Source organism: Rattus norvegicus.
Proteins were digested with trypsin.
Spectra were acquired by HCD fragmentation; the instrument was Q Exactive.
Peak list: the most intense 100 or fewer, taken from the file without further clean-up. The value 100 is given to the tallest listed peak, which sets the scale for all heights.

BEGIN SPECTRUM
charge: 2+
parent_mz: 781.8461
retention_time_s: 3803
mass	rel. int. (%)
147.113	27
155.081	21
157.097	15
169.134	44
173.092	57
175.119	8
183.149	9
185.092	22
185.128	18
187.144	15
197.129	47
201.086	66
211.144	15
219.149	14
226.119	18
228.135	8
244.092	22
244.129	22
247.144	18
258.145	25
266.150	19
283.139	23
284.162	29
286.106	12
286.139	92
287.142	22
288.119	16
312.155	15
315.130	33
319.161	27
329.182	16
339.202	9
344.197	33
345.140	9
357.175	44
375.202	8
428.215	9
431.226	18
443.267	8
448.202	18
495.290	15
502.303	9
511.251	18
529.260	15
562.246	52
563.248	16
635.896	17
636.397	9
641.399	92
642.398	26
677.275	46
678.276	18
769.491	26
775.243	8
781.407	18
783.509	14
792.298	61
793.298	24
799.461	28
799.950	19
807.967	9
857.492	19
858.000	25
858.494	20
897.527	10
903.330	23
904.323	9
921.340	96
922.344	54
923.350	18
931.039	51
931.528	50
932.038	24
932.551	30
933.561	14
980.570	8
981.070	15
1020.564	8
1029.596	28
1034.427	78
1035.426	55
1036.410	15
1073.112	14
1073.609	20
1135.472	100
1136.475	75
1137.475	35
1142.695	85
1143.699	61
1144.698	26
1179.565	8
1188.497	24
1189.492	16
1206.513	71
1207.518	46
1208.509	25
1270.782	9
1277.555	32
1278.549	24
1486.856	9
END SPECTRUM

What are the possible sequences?
GDIAATLEDDNEGDK 99%

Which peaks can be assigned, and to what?
y1 +K: 147.113
y3 +GD: 319.161
y4 +E: 448.202
y5 +N: 562.246
y6 +D: 677.275
y7 +D: 792.298
y8 +E: 921.340
y9 +L: 1034.427
y10 +T: 1135.472
y11 +A: 1206.513
y12 +A: 1277.555
b3 +GDI: 286.139
b4 +A: 357.175
b5 +A: 428.215
b6 +T: 529.260
y2-H2O: 244.129
y8-H2O: 903.330
y11-H2O: 1188.497
b6-H2O: 511.251
a3: 258.145
a4: 329.182
b3+i: 287.142
y5+i: 563.248
y6+i: 678.276
y7+i: 793.298
y8+i: 922.344
y8+2i: 923.350
y9+i: 1035.426
y10+i: 1136.475
y10+2i: 1137.475
y11-H2O+i: 1189.492
y11+i: 1207.518
y12+i: 1278.549